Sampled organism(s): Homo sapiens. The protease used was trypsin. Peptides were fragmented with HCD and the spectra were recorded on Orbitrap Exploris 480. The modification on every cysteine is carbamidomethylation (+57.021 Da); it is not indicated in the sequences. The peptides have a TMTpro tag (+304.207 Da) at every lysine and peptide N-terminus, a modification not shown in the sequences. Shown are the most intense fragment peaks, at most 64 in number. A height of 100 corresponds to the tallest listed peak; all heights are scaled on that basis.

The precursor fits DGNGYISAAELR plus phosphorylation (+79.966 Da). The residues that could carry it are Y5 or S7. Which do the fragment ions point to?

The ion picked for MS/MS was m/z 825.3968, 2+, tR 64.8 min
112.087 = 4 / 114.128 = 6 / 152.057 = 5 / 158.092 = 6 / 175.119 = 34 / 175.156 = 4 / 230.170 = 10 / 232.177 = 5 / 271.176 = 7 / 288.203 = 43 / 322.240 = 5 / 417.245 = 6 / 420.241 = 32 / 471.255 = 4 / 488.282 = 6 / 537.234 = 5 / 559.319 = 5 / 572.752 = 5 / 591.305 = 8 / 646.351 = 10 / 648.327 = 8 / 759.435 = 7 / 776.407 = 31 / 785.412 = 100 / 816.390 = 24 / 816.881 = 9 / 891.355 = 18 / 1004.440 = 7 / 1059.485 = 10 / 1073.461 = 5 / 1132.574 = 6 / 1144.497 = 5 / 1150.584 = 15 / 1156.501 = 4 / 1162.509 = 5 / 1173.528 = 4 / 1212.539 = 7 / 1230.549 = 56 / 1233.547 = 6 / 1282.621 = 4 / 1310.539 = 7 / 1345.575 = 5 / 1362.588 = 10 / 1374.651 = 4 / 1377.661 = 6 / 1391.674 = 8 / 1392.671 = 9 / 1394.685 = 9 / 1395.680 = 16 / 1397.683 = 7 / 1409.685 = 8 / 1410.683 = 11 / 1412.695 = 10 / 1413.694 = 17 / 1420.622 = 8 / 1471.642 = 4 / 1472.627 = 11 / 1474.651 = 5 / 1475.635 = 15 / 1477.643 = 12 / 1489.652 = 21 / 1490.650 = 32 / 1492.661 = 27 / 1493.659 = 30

ion(s): y(6) at 646.351, b(5) at 891.355 and b(6) at 1004.440 | fits: Y5 | does not fit: S7. The site is Y5, that is, DGNGY[Phospho]ISAAELR.

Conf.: confident, 99%
Assigned peaks: 112.087 -> immonium R-17 | 158.092 -> y(1)-17 | 175.119 -> y(1) | 271.176 -> y(2)-17 | 288.203 -> y(2) | 417.245 -> y(3) | 420.241 -> b(1) | 471.255 -> y(4)-17 | 488.282 -> y(4) | 559.319 -> y(5) | 591.305 -> b(3) | 646.351 -> y(6) | 648.327 -> b(4) | 759.435 -> y(7) | 776.407 -> precursor-98(2+) | 816.390 -> precursor-18(2+) | 816.881 -> precursor-17(2+) | 891.355 -> b(5) | 1004.440 -> b(6) | 1059.485 -> y(9) | 1073.461 -> b(7)-18 | 1144.497 -> b(8)-18 | 1156.501 -> y(10)-17 | 1162.509 -> b(8) | 1173.528 -> y(10) | 1212.539 -> y(11)-18 | 1230.549 -> y(11) | 1233.547 -> b(9) | 1362.588 -> b(10)